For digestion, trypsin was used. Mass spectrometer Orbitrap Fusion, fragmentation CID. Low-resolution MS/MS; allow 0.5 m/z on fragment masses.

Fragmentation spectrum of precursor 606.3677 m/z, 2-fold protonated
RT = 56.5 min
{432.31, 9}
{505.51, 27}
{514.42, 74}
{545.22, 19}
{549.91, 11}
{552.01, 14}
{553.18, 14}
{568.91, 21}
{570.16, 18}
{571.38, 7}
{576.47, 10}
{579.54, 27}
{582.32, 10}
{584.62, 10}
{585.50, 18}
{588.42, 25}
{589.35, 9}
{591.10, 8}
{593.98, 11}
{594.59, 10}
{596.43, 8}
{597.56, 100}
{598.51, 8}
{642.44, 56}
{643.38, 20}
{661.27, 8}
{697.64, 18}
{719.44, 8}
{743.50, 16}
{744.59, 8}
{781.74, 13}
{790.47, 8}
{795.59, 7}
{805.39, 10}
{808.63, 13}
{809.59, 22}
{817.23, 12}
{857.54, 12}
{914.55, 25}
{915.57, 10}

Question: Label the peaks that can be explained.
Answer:
432.31: y4
642.44: y6 +PI
743.50: y7 +T
857.54: y8 +N
914.55: y9 +G
514.42: y10++ +L
549.91: y11++ +A
597.56: precursor-H2O++
643.38: y6 isotope
744.59: y7 isotope
915.57: y9 isotope

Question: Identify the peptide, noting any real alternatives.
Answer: LALGNTPISGLR
P(correct): 0.99
Close rivals: none close

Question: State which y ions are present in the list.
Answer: y4, y6, y7, y8, y9, y10 and y11.

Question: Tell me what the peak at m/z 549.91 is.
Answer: m/z 549.91: y11++, the last 11 residues (ALGNTPISGLR), charge 2+.